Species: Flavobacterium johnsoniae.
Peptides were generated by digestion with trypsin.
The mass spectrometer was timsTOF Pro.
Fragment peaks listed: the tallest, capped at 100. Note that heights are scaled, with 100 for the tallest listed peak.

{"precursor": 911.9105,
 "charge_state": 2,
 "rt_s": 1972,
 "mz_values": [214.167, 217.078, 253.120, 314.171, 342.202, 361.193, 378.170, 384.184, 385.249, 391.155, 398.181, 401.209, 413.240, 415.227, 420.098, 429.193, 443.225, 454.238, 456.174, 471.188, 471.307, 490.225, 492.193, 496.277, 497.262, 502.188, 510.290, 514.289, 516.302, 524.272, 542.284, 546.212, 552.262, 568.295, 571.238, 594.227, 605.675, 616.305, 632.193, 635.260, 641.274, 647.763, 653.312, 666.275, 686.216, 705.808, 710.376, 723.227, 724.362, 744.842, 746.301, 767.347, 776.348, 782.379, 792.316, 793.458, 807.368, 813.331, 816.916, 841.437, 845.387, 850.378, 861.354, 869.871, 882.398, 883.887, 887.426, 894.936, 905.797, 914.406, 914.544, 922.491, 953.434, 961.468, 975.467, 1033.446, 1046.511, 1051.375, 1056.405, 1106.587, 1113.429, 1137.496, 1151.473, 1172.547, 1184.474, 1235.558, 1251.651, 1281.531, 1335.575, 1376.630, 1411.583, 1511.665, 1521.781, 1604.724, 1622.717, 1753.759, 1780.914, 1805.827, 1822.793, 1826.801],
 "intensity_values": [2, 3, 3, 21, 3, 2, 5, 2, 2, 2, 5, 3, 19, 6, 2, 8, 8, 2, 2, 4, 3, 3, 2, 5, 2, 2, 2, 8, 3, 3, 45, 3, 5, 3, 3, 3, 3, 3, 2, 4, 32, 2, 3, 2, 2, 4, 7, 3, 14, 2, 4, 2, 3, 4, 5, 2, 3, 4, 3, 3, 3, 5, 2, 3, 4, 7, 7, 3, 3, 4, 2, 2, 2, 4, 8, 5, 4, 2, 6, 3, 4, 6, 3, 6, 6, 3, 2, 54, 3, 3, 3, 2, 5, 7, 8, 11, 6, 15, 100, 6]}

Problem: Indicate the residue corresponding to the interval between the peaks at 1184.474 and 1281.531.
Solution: Spacing 97.057 -> proline (P), residue mass 97.053.

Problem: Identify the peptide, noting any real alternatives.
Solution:
1) AEIVEPAGDQC[Carbamidomethyl]YEWR, probability 0.99

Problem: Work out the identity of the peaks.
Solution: {"b3": 314.171, "internal EIV": 342.202, "y2": 361.193, "b4": 413.240, "a5": 514.289, "b5-18": 524.272, "b5": 542.284, "y10(2+)": 641.274, "y4": 653.312, "b7": 710.376, "y5": 813.331, "y7": 1056.405, "y8": 1113.429, "y9": 1184.474, "y10": 1281.531, "y13-18": 1604.724, "y13": 1622.717}

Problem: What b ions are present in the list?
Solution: b3, b4, b5 and b7.

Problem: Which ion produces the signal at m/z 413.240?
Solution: m/z 413.240 corresponds to b4, i.e. the first 4 residues (AEIV), charge 1+.